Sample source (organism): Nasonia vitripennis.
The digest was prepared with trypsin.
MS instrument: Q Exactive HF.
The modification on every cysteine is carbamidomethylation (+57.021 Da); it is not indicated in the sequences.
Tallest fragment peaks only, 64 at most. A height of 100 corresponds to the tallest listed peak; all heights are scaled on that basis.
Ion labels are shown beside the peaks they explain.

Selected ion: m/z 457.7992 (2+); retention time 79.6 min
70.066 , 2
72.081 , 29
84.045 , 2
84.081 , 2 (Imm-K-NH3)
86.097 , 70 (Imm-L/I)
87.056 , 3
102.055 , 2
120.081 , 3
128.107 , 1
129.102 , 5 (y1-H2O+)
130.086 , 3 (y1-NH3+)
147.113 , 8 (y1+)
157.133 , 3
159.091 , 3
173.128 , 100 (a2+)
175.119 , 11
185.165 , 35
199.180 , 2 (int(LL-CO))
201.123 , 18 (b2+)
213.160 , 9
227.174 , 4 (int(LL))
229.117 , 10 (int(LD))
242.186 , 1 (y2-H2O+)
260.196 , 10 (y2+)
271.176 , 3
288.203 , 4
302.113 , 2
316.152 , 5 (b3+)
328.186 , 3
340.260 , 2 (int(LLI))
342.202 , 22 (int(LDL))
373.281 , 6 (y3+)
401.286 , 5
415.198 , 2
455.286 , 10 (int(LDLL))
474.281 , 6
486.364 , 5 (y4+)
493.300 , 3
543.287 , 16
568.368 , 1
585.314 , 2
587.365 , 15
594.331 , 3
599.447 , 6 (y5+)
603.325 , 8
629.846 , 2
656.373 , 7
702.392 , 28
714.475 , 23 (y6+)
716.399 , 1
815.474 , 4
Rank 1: SLDLLILK
Reliability: confident
Modified residues: none
Bonds covered: 6 of 7
Probable second peptide in the scan: VLDWILR, 2+, precursor 457.78. Ions: 175.119 y1+, 213.160 b2+, 288.203 y2+, 328.186 b3+, 401.286 y3+, 587.365 y4+, 702.392 y5+, 815.474 y6+